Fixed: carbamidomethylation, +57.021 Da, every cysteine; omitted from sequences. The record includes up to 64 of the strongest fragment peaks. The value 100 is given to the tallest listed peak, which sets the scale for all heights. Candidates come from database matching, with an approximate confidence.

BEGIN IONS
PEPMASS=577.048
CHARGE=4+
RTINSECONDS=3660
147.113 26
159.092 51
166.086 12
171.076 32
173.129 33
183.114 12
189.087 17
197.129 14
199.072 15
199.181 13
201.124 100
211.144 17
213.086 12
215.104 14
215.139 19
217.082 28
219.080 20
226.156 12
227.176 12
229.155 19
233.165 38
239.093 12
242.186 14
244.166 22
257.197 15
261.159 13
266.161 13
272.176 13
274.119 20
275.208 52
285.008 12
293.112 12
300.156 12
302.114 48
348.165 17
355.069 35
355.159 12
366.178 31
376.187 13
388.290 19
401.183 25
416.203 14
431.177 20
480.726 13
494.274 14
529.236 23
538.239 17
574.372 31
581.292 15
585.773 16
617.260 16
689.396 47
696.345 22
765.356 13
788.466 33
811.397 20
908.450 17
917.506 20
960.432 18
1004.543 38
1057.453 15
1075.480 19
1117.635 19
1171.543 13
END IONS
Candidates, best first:
1. DLHKSDYESLLSEVDWIKK [very strong, 99%]
Chemical formula: C104H161N25O34 | Share of listed intensity explained: 61% | Bonds covered: 12 of 18 | Protein match: Aldehyde dehydrogenase (MMYC01_201476, A0A175VV00) | Location: 65-83 | Residues whose order the peaks leave open: D1-H3, S5-S9
Fragment annotation:
- 201.124: a2+
- 275.208: y2+
- 159.092: immonium W
- 302.114: internal DW
- 689.396: y5+
- 1004.543: y8+
- 788.466: y6+
- 366.178: b3+
- 574.372: y4+
- 217.082: internal ES
- 147.113: y1+
- 401.183: internal VDW
- 529.236: b9-H2O++
- 917.506: y7+
- 431.177: internal SEVD
- 274.119: internal DW-CO
- 388.290: y3+
- 1075.480: b9+
- 1117.635: y9+
- 189.087: internal ES-CO
- 348.165: b3-H2O+
- 538.239: b9++
- 585.773: b10-H2O++
- 1057.453: b9-H2O+
- 199.072: internal ES-H2O
- 257.197: y2-H2O+
- 242.186: internal IK
- 215.104: internal VD
- 494.274: b4+
- 199.181: internal LL-CO
- 266.161: internal HK
- 227.176: internal LL
- 293.112: internal YE

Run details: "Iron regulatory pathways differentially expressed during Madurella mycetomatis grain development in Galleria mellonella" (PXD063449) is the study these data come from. Biological source: Madurella mycetomatis. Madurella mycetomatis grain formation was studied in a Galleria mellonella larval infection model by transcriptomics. The sample was digested using trypsin. Which instrument and fragmentation? Q Exactive and HCD.